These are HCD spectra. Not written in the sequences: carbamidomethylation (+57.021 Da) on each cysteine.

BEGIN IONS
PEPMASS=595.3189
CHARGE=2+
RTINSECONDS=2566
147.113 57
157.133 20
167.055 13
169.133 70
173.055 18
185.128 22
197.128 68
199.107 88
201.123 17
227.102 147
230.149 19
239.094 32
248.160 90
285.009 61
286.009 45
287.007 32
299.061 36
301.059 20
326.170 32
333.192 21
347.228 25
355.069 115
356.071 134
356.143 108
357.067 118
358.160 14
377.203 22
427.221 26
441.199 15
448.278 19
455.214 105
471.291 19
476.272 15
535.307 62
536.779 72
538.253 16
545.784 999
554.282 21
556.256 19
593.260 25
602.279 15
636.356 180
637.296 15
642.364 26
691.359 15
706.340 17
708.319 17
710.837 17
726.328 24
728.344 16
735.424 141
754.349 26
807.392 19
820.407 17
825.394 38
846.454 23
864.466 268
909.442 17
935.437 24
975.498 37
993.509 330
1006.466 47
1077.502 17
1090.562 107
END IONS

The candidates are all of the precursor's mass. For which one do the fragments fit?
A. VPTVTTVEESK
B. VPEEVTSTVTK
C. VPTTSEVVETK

VPEEVTSTVTK, option B. Matching the b and y ions to the spectrum gives 5 for A, 15 for B and 8 for C.

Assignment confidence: high
Peak labels:
mz,ion
147.113,y1
169.133,a2
197.128,b2
199.107,internal-PE-CO
201.123,internal-VT
227.102,internal-PE
230.149,y2-H2O
248.160,y2
326.170,b3
347.228,y3
356.143,internal-PEE
358.160,internal-EEV
427.221,a4
448.278,y4
455.214,b4
535.307,y5
536.779,y10-H2O²⁺
545.784,y10²⁺
554.282,b5
636.356,y6
735.424,y7
825.394,b8-H2O
846.454,y8-H2O
864.466,y8
975.498,y9-H2O
993.509,y9
1090.562,y10